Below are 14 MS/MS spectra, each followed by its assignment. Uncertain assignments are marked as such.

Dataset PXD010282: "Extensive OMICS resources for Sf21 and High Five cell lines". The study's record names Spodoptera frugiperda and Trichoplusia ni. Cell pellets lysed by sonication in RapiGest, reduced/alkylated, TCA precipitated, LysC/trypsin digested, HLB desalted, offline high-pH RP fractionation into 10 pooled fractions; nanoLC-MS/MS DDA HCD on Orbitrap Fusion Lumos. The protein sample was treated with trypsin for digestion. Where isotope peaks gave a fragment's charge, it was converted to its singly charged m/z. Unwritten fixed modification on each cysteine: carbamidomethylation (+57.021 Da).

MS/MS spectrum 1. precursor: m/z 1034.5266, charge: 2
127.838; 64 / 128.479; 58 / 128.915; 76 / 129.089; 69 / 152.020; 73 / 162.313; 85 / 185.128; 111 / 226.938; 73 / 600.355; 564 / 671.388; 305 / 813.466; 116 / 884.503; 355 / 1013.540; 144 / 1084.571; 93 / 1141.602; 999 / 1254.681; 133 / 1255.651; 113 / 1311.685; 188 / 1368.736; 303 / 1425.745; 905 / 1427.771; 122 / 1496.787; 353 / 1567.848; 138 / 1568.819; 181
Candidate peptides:
1. ALEGEAAGGGLGAEAAAAPVSAAR isolated at M+1 [0.99]
Chemical formula: C86H143N27O32 | Intensity explained: 84% | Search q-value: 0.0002 | Residues whose order the peaks leave open: A1-L2, E3-E5, P19-R24
Annotation: y13+ (1141.602) | y17+ (1425.745) | y6+ (600.355) | y10+ (884.503) | y18+ (1496.787) | y7+ (671.388) | y16+ (1368.736) | y15+ (1311.685) | y11+ (1013.540) | y19+ (1567.848) | y14+ (1254.681) | y9+ (813.466) | b2+ (185.128) | y12+ (1084.571)

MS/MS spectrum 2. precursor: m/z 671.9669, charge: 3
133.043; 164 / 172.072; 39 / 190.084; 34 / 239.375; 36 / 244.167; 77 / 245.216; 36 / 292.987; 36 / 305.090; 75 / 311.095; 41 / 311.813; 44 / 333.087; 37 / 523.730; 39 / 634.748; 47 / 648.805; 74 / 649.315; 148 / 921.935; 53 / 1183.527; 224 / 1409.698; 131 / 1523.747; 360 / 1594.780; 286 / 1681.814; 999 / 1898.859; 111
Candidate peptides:
1. N(+0.98)GCSANLIGDRGEHQCPK [0.75]
2. NGCSAN(+0.98)LIGDRGEHQCPK [0.15]
Annotation (best match): y15+ (1681.814) | y13+ (1523.747) | y14+ (1594.780) | y10+ (1183.527) | imm(C(cam)) (133.043) | y12+ (1409.698) | y17+ (1898.859) | y2+ (244.167) | a3+ (305.090) | y11++ (648.805) | b3+ (333.087)

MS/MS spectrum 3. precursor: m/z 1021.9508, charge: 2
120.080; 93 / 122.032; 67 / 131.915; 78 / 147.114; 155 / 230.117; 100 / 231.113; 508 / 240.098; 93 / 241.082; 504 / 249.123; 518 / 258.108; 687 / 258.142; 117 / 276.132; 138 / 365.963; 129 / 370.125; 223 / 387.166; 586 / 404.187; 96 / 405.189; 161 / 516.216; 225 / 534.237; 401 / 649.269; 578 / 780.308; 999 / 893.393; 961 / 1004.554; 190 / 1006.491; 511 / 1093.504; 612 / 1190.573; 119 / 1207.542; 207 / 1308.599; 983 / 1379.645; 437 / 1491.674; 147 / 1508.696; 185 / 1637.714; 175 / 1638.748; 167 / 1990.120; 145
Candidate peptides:
1. EFQEEATNSLLMDEEEK isolated at M+1 [0.75]
2. EQFEEATNSLLMDEEEK isolated at M+1 [0.20]
Annotation (best match): y6+ (780.308) | y11+ (1308.599) | y7+ (893.393) | int QE (258.108) | y9+ (1093.504) | b3-H2O+ (387.166) | y5+ (649.269) | a2+ (249.123) | y8+ (1006.491) | y12+ (1379.645) | y4+ (534.237) | b4-H2O+ (516.216) | y10+ (1207.542) | y13+ (1508.696) | b14+ (1637.714) | y1+ (147.114) | y13-NH3+ (1491.674) | int FQ (276.132) | y2-H2O+ (258.142) | imm(F) (120.080) | int QE-H2O (240.098)

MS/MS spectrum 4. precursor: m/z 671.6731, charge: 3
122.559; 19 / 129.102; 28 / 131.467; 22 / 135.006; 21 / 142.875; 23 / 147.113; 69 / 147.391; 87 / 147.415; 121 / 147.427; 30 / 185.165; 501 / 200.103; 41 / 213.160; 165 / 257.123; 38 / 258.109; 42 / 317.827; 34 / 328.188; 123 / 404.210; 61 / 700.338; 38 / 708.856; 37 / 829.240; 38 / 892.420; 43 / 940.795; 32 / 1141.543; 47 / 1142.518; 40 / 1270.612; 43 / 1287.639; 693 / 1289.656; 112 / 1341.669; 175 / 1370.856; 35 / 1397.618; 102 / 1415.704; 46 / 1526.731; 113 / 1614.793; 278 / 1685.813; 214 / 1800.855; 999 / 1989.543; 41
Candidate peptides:
1. LVDAAQQPAFRPAEN(+0.98)GAEK [0.80]
Annotation: y17+ (1800.855) | y12+ (1287.639) | a2+ (185.165) | y15+ (1614.793) | y16+ (1685.813) | b2+ (213.160) | b3+ (328.188) | y14-NH3+ (1526.731) | y1+ (147.113) | y4+ (404.210) | y13+ (1415.704) | y12-NH3+ (1270.612) | y17-NH3++ (892.420) | int DAA (258.109) | int AQ (200.103) | int QQ (257.123) | y1-H2O+ (129.102)

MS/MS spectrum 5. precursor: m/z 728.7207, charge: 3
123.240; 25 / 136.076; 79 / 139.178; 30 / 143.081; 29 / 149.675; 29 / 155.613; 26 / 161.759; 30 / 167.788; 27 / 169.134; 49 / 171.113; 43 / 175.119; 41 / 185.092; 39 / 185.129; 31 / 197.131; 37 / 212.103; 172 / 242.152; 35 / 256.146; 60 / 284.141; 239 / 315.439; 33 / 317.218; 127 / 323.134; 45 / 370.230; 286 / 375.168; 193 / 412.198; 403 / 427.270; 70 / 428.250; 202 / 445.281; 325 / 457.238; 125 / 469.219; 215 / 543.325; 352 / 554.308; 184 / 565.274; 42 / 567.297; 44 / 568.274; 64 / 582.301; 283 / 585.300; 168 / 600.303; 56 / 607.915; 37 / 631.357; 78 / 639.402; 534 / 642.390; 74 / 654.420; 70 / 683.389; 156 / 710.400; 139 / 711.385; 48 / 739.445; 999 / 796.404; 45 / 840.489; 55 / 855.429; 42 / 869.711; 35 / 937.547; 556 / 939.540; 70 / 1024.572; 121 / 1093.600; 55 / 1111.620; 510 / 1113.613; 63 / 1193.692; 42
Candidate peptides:
1. AASNLQPNYLSSPTPVATPVR isolated at M+1 [0.99]
Chemical formula: C96H155N27O31 | Intensity explained: 51% | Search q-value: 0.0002 | Residues whose order the peaks leave open: S3-L5, P7-N8, Y9-L10, A17-V20
Annotation: y7+ (739.445) | y9+ (937.547) | y11+ (1111.620) | y5+ (543.325) | y7++ (370.230) | int PNY (375.168) | b3-H2O+ (212.103) | b6+ (585.300) | b5+ (457.238) | y10+ (1024.572) | imm(Y) (136.076) | y6+ (642.390) | b6-NH3+ (568.274) | y8+ (840.489) | y11-H2O+ (1093.600) | b8+ (796.404) | b6-H2O+ (567.297) | int VA (171.113) | y1+ (175.119) | int SP (185.092) | int LQ (242.152) | b2+ (143.081)

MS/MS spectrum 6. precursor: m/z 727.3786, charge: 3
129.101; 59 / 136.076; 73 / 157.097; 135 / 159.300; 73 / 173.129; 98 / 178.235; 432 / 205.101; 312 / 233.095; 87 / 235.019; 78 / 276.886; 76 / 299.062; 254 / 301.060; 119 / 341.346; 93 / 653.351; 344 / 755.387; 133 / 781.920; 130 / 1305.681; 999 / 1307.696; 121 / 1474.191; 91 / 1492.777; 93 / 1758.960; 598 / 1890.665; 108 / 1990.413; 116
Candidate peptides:
1. TMSTPVGSIPTGHEIVVSPNR isolated at M+1 [0.60]
Annotation: y12+ (1305.681) | y17+ (1758.960) | y12++ (653.351) | a2+ (205.101) | int VG (157.097) | y15++ (781.920) | b2+ (233.095) | int VG-CO (129.101)

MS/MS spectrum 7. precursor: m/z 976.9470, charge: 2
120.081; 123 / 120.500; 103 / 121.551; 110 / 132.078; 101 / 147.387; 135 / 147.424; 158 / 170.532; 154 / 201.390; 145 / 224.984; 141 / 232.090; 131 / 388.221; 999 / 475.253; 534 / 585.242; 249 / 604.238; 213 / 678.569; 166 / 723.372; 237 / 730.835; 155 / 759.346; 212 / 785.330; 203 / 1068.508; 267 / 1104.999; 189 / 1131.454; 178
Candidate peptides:
1. FQGHDEAVMDVTFSPSGK isolated at M+1 [0.90]
Chemical formula: C85H126N22O29S | Intensity explained: 53% | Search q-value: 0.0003 | Residues whose order the peaks leave open: F1-D5, E6-A7, M9-V11, T12-F13, P15-K18
Annotation: y4+ (388.221) | y5+ (475.253) | y10+ (1068.508) | b5+ (585.242) | y7+ (723.372) | b7+ (785.330) | imm(F) (120.081)

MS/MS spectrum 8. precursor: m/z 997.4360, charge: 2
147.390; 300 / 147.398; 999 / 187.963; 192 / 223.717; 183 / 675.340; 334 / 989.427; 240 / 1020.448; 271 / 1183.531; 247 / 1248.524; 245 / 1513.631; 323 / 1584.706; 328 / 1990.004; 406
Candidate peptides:
1. NASHAGSWYTEN(+0.98)GNELSR [0.90]
Chemical formula: C83H120N26O32 | Intensity explained: 37% | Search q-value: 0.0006 | Residues whose order the peaks leave open: N1-H4, G6-W8, T10-N12, G13-R18
Annotation: y6+ (675.340) | y14+ (1584.706) | y13+ (1513.631) | y9+ (1020.448) | y10+ (1183.531)

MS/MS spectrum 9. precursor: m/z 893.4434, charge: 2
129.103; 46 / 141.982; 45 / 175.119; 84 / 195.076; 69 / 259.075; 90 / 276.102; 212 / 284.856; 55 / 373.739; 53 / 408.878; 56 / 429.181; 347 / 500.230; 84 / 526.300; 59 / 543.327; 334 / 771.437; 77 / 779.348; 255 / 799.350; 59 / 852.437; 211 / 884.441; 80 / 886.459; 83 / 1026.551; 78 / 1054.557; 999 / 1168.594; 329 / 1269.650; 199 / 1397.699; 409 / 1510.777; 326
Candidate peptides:
1. QM(+15.99)LGATNPADS(+27.99)LPGTIR [0.90]
Chemical formula: C74H124N22O27S | Intensity explained: 78% | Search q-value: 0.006 | Residues whose order the peaks leave open: Q1-M2, G4-A5, P8-A9, S11-L12, P13-I16
Annotation: y10+ (1054.557) | y14+ (1397.699) | b4-NH3+ (429.181) | y5+ (543.327) | y11+ (1168.594) | y15+ (1510.777) | b2+ (276.102) | y12+ (1269.650) | b2-NH3+ (259.075) | y1+ (175.119) | y8+ (886.459) | parent-H2O++ (884.441) | y7+ (771.437) | y5-NH3+ (526.300)

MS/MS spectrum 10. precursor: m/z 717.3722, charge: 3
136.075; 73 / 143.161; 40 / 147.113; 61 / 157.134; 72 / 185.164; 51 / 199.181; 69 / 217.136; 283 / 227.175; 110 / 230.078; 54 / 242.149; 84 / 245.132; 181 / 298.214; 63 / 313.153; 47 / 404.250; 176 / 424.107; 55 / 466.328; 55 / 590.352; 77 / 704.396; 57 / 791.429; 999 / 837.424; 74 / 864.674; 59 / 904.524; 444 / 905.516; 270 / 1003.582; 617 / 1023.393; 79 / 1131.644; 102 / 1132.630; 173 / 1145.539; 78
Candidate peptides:
1. MLSSQNDQLQVISNSVGSLK isolated at M+2 [0.90]
Chemical formula: C89H154N26O33S | Intensity explained: 71% | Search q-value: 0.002 | Residues whose order the peaks leave open: M1-L2, S3-L9, S15-V16, G17-L19
Annotation: y8+ (791.429) | y10+ (1003.582) | y9+ (904.524) | a2+ (217.136) | b2+ (245.132) | y4+ (404.250) | y11+ (1131.644) | int QL (242.149) | b10+ (1145.539) | y6+ (590.352) | y1+ (147.113) | y7+ (704.396) | int ND (230.078)

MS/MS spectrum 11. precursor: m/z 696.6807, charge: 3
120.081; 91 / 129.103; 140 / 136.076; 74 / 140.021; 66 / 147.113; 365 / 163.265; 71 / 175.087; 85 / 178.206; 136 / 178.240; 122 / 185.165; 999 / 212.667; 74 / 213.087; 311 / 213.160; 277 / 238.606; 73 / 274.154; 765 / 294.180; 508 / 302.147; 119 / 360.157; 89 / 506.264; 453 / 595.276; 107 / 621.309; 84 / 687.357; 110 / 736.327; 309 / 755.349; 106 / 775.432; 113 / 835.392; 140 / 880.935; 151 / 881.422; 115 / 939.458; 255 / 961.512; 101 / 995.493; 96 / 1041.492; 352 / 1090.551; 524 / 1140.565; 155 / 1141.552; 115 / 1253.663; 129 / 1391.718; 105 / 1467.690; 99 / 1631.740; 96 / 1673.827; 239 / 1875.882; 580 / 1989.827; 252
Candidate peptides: unidentified

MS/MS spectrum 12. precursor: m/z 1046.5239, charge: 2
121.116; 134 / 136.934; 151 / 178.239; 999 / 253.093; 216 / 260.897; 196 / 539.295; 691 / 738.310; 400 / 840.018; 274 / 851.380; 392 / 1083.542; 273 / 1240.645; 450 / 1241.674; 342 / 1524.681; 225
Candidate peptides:
1. ENLEHDLPFVLNMPTGHK isolated at M+1 [0.60]
Annotation: y5+ (539.295) | y11+ (1240.645) | b6+ (738.310) | b7+ (851.380) | int HD (253.093)

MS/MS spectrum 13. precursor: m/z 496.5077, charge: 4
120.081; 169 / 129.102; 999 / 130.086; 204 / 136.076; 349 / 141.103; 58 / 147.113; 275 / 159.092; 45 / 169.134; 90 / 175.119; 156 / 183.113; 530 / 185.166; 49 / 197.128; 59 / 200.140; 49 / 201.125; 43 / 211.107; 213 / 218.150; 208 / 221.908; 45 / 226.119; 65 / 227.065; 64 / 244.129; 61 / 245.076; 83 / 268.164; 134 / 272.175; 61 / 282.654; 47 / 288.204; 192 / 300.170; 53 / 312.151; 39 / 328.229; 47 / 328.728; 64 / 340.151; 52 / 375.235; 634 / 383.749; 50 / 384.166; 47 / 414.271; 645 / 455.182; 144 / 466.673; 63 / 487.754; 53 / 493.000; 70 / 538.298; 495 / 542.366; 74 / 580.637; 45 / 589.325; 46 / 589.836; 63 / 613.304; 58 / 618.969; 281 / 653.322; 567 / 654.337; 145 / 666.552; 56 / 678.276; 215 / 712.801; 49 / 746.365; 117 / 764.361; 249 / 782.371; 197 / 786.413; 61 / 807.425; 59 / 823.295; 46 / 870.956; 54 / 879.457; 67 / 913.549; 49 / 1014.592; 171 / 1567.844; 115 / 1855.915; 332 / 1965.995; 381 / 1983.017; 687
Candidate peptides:
1. KN(+0.98)GDFDKYTEELKPVAK [0.95]
Chemical formula: C89H139N21O30 | Intensity explained: 46% | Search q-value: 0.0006 | Residues whose order the peaks leave open: G3-D4, F5-D6, P14-V15
Annotation: y1-H2O+ (129.102) | parent+ (1983.017) | y4+ (414.271) | imm(Y) (136.076) | y16+++ (618.969) | y1+ (147.113) | b6+ (678.276) | y2+ (218.150) | y1-NH3+ (130.086) | y9+ (1014.592) | imm(F) (120.081) | int PVA (268.164) | y13+ (1567.844) | y5+ (542.366) | b2-H2O+ (226.119) | b2+ (244.129) | y7-H2O++ (383.749) | b12-NH3++ (712.801) | y8+ (913.549) | y2-H2O+ (200.140) | y6++ (328.229) | y10++ (589.325) | y15+++ (580.637) | y2-NH3+ (201.125)

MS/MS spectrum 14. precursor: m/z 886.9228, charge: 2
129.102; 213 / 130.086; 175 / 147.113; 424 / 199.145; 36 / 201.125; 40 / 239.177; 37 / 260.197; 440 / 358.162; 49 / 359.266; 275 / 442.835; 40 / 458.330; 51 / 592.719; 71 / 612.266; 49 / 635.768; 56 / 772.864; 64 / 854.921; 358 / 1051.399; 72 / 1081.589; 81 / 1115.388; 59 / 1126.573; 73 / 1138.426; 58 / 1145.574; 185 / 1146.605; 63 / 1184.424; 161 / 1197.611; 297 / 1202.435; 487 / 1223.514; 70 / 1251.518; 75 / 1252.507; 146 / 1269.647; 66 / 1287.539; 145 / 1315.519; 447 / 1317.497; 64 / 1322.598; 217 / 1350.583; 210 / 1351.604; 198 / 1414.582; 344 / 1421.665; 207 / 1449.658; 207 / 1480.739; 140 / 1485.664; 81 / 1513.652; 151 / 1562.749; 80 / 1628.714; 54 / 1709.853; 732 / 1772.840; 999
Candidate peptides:
1. LDEM(+15.99)AAEMADSIVVLK and a sodium ion in place of a proton (+21.982 Da), position not fixed by the fragments [0.90]
Annotation: parent+ (1772.840) | b11+ (1202.435) | b12+ (1315.519) | y2+ (260.197) | y1+ (147.113) | parent-CH4SO++ (854.921) | b13+ (1414.582) | y11+ (1197.611) | y3+ (359.266) | y1-H2O+ (129.102) | b13-CH4SO+ (1350.583) | b14-CH4SO+ (1449.658) | y1-NH3+ (130.086) | b11-H2O+ (1184.424) | b14+ (1513.652) | y14-CH4SO+ (1480.739) | a14+ (1485.664) | b12-CH4SO+ (1251.518) | y10+ (1126.573) | b10-CH4SO+ (1051.399) | y14++ (772.864) | b10+ (1115.388) | b11-CH4SO+ (1138.426) | y4+ (458.330) | b3+ (358.162) | a2+ (201.125) | int VV (199.145)